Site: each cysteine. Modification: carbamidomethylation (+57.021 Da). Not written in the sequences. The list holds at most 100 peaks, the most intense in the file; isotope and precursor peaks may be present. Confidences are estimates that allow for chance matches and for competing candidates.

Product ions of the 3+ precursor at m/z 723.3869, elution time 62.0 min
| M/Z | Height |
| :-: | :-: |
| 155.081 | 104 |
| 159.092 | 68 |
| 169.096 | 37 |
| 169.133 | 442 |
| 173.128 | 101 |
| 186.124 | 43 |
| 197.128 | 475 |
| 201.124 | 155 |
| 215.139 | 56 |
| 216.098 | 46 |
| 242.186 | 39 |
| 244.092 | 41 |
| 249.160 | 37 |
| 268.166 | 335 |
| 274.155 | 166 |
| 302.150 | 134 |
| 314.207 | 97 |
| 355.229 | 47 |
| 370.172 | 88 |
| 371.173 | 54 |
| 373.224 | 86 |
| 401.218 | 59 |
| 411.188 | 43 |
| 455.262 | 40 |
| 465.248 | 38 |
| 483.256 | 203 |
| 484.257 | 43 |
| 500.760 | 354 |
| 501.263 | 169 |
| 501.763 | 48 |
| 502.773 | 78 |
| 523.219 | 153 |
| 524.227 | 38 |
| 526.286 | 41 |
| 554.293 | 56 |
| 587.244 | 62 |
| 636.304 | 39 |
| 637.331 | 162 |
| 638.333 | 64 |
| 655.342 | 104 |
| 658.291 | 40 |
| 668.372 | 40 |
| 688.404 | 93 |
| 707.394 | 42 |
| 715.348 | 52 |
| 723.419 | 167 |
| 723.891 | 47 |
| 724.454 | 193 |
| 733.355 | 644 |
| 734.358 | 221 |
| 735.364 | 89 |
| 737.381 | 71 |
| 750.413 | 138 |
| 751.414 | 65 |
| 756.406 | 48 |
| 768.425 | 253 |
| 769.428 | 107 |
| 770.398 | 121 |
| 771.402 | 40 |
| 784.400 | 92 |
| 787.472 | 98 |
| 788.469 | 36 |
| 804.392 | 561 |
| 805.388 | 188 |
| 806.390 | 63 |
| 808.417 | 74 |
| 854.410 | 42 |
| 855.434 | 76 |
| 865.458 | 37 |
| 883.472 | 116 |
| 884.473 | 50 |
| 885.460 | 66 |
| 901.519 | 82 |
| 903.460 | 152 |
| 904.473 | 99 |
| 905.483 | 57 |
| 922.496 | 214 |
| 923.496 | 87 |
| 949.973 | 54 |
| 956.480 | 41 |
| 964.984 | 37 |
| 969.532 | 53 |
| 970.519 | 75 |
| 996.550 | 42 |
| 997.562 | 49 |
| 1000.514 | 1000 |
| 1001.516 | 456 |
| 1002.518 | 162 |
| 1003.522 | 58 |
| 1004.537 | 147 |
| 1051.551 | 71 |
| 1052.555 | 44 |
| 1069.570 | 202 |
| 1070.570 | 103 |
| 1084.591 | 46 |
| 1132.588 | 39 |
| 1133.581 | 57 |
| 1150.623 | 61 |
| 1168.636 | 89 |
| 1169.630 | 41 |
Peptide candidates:
1. LTAPGSQLPGFVPVAPICTDK [99%]
PTMs: only the fixed ones | Calculated monoisotopic mass: 2167.1347 Da | Mass error: +1.9 ppm | Matched intensity: 63% | Species: Homo sapiens
Matched peaks: 155.081 internal-PG | 169.096 internal-AP | 197.128 b2-H2O | 215.139 b2 | 216.098 internal-SQ | 268.166 b3-H2O | 302.150 internal-PGF | 370.172 internal-PGSQ | 371.173 internal-PIC | 401.218 internal-PGFV | 483.256 internal-PGSQL | 484.257 internal-PGSQL 13C | 500.760 y9++ | 501.263 y9++ 13C | 501.763 y9++ 13C2 | 523.219 y4 | 636.304 y5 | 637.331 b7-H2O | 638.333 internal-PVAPIC | 655.342 b7 | 715.348 y6-H2O | 733.355 y6 | 734.358 y6 13C | 735.364 y6 13C2 | 750.413 b8-H2O | 751.414 b8-H2O 13C | 768.425 b8 | 769.428 b8 13C | 804.392 y7 | 903.460 y8 | 922.496 b10 | 923.496 b10 13C | 1000.514 y9 | 1001.516 y9 13C | 1002.518 y9 13C2 | 1003.522 y9 13C3 | 1051.551 b11-H2O | 1052.555 b11-H2O 13C | 1069.570 b11 | 1070.570 b11 13C | 1150.623 b12-H2O | 1168.636 b12 | 1169.630 b12 13C

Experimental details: The sample was sourced from Homo sapiens. Conditions of this sample: strain: HCA2-hTert; material: primary fibroblasts; genotype: ATG5 knockout; treatment: heavy SILAC labeling (13C6 Arg, 13C6 Lys); time: 4 days of labeling; medium: SILAC MEM with 15% dialyzed FBS; setting: confluent quiescent culture; fraction: 7. The fragmentation method was HCD.